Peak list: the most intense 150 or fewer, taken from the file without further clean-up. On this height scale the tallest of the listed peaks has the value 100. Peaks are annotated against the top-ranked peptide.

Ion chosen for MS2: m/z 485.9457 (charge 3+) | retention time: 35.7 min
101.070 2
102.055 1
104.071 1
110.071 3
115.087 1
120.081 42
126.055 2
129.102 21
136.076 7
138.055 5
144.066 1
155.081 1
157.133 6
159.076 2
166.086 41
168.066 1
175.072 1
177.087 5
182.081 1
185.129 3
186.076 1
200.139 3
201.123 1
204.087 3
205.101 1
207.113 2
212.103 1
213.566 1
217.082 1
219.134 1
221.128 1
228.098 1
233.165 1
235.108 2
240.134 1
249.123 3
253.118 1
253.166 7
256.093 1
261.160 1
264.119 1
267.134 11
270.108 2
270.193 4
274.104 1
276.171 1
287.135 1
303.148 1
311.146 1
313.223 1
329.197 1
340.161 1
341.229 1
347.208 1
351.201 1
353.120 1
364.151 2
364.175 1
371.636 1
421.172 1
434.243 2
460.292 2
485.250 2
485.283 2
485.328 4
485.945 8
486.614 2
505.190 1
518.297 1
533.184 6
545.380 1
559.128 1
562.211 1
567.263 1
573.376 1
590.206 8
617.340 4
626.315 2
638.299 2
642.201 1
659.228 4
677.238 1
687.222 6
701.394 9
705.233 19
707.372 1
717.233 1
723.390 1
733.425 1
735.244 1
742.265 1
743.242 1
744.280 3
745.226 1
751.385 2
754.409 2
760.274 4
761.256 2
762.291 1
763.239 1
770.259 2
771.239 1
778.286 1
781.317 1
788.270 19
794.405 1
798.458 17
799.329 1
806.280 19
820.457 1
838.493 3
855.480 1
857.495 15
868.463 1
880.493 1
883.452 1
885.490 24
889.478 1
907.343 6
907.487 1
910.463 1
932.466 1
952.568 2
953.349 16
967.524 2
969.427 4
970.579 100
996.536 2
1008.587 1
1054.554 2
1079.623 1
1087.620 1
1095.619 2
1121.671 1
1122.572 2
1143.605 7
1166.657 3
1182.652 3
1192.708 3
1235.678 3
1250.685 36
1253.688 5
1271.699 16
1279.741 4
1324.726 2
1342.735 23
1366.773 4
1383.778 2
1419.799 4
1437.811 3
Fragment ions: imm. E 102.055 | imm. F 120.081 | imm. Y 136.076 | a2 157.133 | y2-H2O 159.076 | y2 177.087 | b2 185.129 | y3 264.119 | b3 313.223 | internal-AKF 347.208 | b4 460.292 | precursor+++ 485.945 | internal-KFLE 518.297 | a5 545.380 | b5 573.376 | y6 626.315 | y7 754.409 | y8 883.452 | y9 996.536 | b9 1121.671 | y10 1143.605 | b10 1192.708 | y11-H2O 1253.688 | y11 1271.699 | b11 1279.741 | y12-H2O 1324.726 | y12 1342.735 | b12 1366.773
Peptide call: LAKFLEKKYASSA
Probability: 99%
Modifications: none
Error: +1.3 ppm
Intensity explained: 22%
Backbone bonds with an ion: 11 of 12
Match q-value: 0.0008
Stretches of unproven order: K8-Y9

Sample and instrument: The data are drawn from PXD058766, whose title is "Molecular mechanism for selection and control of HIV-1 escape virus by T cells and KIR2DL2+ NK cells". The study covers Homo sapiens and Human immunodeficiency virus 1. The sample: strain: CD4.221-C*12:02; material: B lymphoblastoid cells; treatment: HIV-1 NL4-3 PolV472A infection; genotype: virus Pol V472A mutant; time: 3 days post infection; extract: HLA class I peptides (W6/32 immunoprecipitation); fraction: odd fraction pool. Note that the peptides were measured with no protease digestion. What were the spectra measured on? Q Exactive HF.